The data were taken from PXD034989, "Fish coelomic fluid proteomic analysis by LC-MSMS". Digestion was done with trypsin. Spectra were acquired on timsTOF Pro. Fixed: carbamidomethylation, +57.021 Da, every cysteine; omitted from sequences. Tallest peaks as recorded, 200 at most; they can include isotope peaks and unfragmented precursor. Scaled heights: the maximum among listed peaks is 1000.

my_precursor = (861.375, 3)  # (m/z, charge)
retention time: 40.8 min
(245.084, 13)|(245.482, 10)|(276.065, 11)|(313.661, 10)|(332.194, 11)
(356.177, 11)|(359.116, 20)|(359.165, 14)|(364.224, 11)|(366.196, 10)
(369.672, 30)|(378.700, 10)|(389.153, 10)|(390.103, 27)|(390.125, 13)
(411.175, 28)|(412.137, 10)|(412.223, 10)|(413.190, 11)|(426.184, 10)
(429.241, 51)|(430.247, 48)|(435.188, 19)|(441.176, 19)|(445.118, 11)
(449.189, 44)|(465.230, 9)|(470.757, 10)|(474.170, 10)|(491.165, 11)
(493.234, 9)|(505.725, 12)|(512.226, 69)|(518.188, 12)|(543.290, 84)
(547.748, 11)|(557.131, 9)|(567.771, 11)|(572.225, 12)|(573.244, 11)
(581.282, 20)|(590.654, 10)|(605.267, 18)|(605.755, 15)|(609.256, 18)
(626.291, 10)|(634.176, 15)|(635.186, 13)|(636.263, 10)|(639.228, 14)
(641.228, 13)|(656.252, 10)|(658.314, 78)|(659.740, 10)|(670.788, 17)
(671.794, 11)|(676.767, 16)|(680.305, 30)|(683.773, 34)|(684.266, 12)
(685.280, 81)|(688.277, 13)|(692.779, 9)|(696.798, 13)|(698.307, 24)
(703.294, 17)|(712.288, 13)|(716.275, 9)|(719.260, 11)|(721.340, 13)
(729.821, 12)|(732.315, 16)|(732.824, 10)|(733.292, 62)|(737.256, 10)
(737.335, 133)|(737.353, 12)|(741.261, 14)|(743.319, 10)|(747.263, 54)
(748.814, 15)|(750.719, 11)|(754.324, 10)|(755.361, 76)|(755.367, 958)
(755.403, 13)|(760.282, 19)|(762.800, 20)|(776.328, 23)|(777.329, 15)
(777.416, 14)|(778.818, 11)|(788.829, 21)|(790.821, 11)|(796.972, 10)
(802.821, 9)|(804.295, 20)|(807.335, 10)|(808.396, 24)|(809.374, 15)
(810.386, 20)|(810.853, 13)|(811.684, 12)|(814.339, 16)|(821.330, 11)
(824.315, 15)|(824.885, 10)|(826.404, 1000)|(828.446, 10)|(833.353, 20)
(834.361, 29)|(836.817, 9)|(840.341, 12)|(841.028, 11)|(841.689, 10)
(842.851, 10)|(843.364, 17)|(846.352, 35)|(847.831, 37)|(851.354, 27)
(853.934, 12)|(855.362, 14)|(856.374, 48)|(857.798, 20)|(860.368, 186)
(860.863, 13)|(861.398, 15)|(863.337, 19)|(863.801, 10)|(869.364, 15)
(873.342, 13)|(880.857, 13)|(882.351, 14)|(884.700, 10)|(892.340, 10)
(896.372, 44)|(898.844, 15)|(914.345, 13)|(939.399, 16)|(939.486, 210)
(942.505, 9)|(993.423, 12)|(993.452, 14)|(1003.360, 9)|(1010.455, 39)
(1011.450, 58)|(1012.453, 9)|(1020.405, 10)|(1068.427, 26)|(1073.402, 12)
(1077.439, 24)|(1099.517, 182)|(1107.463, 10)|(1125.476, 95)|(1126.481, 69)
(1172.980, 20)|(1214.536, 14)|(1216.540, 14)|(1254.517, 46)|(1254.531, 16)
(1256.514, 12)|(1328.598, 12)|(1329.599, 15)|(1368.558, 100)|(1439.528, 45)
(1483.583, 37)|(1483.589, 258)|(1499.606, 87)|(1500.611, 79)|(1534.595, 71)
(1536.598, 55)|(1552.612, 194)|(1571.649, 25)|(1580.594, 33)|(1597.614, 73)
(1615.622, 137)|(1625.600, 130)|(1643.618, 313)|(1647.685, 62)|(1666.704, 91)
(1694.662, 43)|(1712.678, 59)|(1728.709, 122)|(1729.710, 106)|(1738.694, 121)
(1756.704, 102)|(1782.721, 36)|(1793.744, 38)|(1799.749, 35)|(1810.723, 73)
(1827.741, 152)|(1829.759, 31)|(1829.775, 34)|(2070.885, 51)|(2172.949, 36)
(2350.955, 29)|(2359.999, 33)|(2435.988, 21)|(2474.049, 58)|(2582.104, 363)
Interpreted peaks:
332.194 → y3+ +NAK
429.241 → y4+ +P
543.290 → y5+ +N
658.314 → y6+ +D
755.367 → y7+ +P
826.404 → y8+ +A
939.486 → y9+ +I
1099.517 → y10+ +C
1214.536 → y11+ +D
1328.598 → y12+ +N
843.364 → y15++ +IDE
2070.885 → y18+ +PQC
411.175 → b3+ +WSH
512.226 → b4+ +T
737.335 → b6+ +PQ
449.189 → b7++ +C
1010.455 → b8+ +I
505.725 → b8++
1125.476 → b9+ +D
1254.517 → b10+ +E
1368.558 → b11+ +N
1483.589 → b12+ +D
1643.618 → b13+ +C
1756.704 → b14+ +I
1827.741 → b15+ +A
1020.405 → b17++ +PD
1077.439 → b18++ +N
2435.988 → b21+ +PNA
412.223 → y4-NH3+
737.353 → y7-H2O+
369.672 → y7-NH3++
808.396 → y8-H2O+
809.374 → y8-NH3+
834.361 → y15-H2O++
993.423 → b8-NH3+
1107.463 → b9-H2O+
733.292 → b12-H2O++
1625.600 → b13-H2O+
1738.694 → b14-H2O+
1810.723 → b15-NH3+
1068.427 → b18-H2O++
1615.622 → a13+
1728.709 → a14+
1799.749 → a15+
855.362 → prec-H2O+++
2582.104 → prec+
276.065 → internal DC
359.116 → internal DEN
441.176 → internal DNPN
518.188 → internal CIDE
1126.481 → b9+ isotope
1329.599 → y12+ isotope
1729.710 → a14+ isotope
Best match: WSHTPQCIDENDCIAPDNPNAK (0.99)
Modified residues: only the fixed ones | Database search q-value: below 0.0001 | Protein: Sushi domain-containing protein (GSONMT00033138001, A0A060YQ67)